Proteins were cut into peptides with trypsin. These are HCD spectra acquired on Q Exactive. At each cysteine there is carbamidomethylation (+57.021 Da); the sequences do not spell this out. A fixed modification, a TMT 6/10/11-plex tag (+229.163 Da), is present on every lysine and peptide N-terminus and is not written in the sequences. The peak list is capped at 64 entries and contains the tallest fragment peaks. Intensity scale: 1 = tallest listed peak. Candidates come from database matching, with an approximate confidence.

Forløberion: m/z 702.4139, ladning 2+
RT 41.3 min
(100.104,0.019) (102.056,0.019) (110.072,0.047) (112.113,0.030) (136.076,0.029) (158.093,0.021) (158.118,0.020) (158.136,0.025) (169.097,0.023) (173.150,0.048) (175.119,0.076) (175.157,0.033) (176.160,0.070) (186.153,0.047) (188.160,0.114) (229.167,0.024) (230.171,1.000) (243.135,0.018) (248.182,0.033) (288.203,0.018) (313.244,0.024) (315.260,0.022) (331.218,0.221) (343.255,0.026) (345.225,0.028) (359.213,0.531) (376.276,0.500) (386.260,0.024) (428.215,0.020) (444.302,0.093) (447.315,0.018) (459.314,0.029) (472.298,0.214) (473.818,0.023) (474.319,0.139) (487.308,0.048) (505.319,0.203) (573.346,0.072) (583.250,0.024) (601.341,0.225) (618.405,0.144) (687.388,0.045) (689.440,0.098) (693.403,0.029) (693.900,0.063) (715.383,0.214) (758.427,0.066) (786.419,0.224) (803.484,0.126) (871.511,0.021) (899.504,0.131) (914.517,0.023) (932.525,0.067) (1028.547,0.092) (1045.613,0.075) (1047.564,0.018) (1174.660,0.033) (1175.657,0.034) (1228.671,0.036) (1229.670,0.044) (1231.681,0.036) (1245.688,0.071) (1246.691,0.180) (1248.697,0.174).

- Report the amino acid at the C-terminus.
  Lysine [K].

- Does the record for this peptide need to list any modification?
  No, none to report.

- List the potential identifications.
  {"ELENALEK": "99%"}

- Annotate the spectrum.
  tag ion 230.171
b1 359.213
y1 376.276
b3 601.341
b5 786.419
a1 331.218
b2 472.298
b4 715.383
y2 505.319
y3 618.405
b6 899.504
y5 803.484
y4 689.440
a2 444.302
b7 1028.547
y7 1045.613
a3 573.346
y6 932.525
a5 758.427
p-NH3++ 693.900
y2-H2O 487.308
a4 687.388
p-H2O++ 693.403
y4++ 345.225
y6-H2O 914.517
a6 871.511
int(LENA) 428.215
immonium E 102.056
int(LE) 243.135

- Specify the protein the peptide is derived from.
  Porphobilinogen deaminase (Hmbs, P22907), residues 80 to 87.

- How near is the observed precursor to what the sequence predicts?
  Against the calculated m/z of 702.4109, the error is +4.2 ppm.